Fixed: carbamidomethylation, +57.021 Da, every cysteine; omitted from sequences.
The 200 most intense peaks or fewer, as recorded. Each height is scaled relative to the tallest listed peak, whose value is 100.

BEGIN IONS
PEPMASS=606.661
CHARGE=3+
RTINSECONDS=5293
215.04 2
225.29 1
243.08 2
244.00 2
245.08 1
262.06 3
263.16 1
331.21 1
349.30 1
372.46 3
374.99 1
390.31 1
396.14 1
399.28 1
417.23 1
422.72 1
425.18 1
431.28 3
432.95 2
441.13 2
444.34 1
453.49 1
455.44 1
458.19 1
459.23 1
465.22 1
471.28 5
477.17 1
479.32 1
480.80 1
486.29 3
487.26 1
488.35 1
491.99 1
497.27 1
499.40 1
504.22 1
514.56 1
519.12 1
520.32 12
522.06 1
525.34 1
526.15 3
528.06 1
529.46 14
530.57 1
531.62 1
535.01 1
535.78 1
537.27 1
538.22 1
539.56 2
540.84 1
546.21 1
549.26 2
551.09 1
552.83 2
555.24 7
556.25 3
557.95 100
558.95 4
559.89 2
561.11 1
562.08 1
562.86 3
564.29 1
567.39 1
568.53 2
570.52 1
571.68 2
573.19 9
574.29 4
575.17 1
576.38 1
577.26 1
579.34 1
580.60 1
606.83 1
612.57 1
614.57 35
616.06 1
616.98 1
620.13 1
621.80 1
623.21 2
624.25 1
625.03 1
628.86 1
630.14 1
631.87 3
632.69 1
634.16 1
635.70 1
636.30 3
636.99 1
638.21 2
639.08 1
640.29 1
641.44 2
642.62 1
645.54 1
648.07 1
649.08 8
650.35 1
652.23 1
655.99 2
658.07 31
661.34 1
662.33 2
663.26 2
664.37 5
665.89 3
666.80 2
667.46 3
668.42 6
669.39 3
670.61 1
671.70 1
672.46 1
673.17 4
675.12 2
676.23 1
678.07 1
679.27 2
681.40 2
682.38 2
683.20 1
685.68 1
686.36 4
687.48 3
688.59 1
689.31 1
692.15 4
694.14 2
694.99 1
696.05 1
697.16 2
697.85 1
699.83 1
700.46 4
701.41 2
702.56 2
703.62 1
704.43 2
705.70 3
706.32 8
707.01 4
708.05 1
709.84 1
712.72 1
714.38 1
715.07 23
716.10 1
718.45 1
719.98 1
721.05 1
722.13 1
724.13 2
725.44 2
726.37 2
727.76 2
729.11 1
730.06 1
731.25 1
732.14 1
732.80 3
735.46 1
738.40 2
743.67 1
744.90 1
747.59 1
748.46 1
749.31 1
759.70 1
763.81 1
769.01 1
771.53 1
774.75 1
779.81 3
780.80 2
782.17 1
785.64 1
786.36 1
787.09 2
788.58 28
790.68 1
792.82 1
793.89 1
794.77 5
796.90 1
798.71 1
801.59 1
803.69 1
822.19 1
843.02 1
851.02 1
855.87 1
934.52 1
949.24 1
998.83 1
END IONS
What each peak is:
- y9^2, 529.46
- y10^2 +G, 557.95
- y11^2 +I, 614.57
- y12^2 +S, 658.07
- y13^2 +N, 715.07
- y14^2 +F, 788.58
- b4-H2O, 486.29
- y9-H2O^2 or y14-H2O^3, 520.32
- b5-H2O or y4-NH3, 573.19
Best candidate: ELFNSIGPVASIRVCR 90%
Mods: only the fixed ones
Explained intensity: 47%
Cleavages seen: 6 of 15
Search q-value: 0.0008
Source protein: Polyadenylate-binding protein, cytoplasmic and nuclear (pab1, P31209)
Residues: 98-113
Measured neutral mass: 1816.961 Da
Residues whose order the peaks leave open: E1-L2, P8-R16

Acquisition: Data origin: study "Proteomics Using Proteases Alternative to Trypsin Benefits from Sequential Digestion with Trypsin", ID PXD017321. Source organism: Schizosaccharomyces pombe OY26. Recorded for this sample: strain: oy26; material: whole cell lysate; extract: in-gel digest with AspN. Proteins were proteolysed with Asp-N. These are CID spectra acquired on LTQ Orbitrap Elite. MS2 resolution: low (0.5 m/z tolerance).